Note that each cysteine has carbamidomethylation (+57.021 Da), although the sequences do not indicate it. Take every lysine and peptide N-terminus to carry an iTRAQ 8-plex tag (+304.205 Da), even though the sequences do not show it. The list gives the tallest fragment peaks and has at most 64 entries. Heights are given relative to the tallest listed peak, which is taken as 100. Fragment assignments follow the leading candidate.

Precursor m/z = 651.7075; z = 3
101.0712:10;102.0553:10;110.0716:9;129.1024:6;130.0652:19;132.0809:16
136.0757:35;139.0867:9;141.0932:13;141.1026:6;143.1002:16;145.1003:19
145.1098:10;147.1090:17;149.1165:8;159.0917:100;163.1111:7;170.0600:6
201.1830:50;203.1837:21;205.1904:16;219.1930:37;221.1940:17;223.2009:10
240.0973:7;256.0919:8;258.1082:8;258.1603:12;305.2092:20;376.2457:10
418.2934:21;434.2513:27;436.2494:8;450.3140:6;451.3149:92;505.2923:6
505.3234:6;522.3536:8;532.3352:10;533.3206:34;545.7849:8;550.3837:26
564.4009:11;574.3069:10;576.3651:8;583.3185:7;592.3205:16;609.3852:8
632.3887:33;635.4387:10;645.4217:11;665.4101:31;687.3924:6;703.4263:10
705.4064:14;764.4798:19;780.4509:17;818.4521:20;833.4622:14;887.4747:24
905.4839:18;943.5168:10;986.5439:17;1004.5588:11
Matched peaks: 451.3149 [y1]; 564.4009 [y2]; 635.4387 [y3]; 764.4798 [y4]; 376.2457 [b1]; 505.2923 [b2]; 592.3205 [b3]; 705.4064 [b4]; 833.4622 [b5]; 574.3069 [b3-H2O]; 687.3924 [b4-H2O]; 943.5168 [b6-H2O]; 101.0712 [Imm-Q]; 102.0553 [Imm-E]; 305.2092 [intact tag]
Top hit: AESLQQEVEALK
Posterior probability: 99%
Formula: C71[13C]14H145N21[15N]2O28
Calculated mass: 1952.1040 Da
Mass error: -1.7 ppm
Intensity explained: 23%
Bonds covered: 9 of 11
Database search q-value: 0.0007
Source protein: Dynactin subunit 1 (DCTN1, Q14203)
Location: 318-329
Organism: Homo sapiens
Observed mass: 1952.101 Da
Order not fixed by the main ion series: Q6-V8
Probably mixed in: EVVADSVWVDVK [z=3] - 533.3206 [b2]; 550.3837 [y2]; 632.3887 [b3]; 665.4101 [y3]; 703.4263 [b4]; 818.4521 [b5]; 905.4839 [b6]; 1004.5588 [b7]

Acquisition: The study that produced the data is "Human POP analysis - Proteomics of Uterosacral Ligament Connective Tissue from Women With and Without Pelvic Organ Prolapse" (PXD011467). Taxonomy: Homo sapiens. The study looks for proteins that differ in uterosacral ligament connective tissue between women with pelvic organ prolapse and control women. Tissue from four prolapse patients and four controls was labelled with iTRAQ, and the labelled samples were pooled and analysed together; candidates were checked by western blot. The protein sample was treated with trypsin for digestion. Mass spectrometer: Q Exactive.